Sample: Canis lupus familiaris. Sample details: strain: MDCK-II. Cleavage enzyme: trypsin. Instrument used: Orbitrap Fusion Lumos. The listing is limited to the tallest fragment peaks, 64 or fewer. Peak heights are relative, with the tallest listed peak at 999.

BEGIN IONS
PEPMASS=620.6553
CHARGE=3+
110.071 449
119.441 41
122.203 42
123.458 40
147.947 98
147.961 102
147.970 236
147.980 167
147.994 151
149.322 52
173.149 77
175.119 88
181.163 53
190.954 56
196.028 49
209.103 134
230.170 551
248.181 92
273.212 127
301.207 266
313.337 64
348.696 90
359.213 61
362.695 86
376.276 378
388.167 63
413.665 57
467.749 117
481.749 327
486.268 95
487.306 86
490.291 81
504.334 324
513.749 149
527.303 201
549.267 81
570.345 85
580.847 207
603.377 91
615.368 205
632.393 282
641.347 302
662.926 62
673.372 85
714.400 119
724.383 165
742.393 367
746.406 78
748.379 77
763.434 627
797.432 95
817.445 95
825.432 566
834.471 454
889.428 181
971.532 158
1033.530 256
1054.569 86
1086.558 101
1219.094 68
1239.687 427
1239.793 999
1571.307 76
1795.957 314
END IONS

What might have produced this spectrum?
{"(tmt)-APENTM(ox)HAMQQK(tmt)": "99%"}

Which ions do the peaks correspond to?
763.434 -> y4 | 825.432 -> b6-CH4SO | 230.170 -> cleaved tag | 834.471 -> y5 | 110.071 -> Imm-H | 376.276 -> y1 | 742.393 -> b5 | 504.334 -> y2 | 641.347 -> b4 | 632.393 -> y3 | 301.207 -> b1 | 1033.530 -> b8-CH4SO | 615.368 -> y3-NH3 | 527.303 -> b3 | 889.428 -> b6 | 724.383 -> b5-H2O | 971.532 -> y6 | 513.749 -> b7(2+) | 209.103 -> int(HA) | 273.212 -> a1 | 714.400 -> a5 | 486.268 -> y6(2+) | 817.445 -> y5-NH3 | 1054.569 -> y7-CH4SO | 487.306 -> y2-NH3 | 549.267 -> b8(2+) | 746.406 -> y4-NH3 | 388.167 -> int(MQQ)

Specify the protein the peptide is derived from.
F-actin cross-linking protein (ACTN1, A0A8I3RT50), residues 343 to 354.

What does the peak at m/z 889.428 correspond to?
Peak m/z 889.428 -> b6: the first 6 residues (APENTM), charge 1+.